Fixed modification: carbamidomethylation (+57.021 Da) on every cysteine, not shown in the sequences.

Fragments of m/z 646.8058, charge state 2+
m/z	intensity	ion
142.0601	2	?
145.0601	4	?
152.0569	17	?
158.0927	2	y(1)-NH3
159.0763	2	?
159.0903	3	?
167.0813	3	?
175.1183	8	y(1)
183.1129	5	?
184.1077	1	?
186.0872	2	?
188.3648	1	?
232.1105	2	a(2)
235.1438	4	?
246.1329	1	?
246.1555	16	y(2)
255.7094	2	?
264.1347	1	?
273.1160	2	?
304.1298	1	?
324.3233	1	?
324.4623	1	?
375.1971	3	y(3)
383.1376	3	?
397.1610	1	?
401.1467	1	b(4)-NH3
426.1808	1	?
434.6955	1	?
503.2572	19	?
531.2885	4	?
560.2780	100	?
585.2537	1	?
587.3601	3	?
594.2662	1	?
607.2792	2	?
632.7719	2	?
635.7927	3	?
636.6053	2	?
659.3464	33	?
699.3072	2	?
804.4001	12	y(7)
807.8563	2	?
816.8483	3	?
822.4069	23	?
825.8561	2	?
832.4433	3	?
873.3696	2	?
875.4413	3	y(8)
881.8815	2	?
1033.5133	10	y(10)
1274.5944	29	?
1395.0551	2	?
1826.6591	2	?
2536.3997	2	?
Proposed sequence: QMGTAGCLVEAR
Certainty: near certain, 99%
Chemical formula: C51H89N17O18S2
Precursor error: -3.3 ppm
Matched intensity: 16%
Bond coverage: 6 of 11
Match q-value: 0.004
Source protein: ATP-dependent RNA helicase (CELE_F55F8.2, P91340)
Position in protein: 408-419
Measured neutral mass: 1291.597 Da
Stretches of unproven order: Q1-M2, G3-T4, G6-V9

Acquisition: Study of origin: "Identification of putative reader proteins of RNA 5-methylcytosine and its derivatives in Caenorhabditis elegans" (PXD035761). Source organism: Caenorhabditis elegans. Sample details: material: whole worm lysate, RNA bait pulldown; time: gravid adult; medium: NGM plates with E. coli HB101. Enzymatic digestion was performed using trypsin. Measured on Q Exactive. These are deconvoluted peaks, so an ion of higher charge, the precursor included, can appear at its 1+ m/z.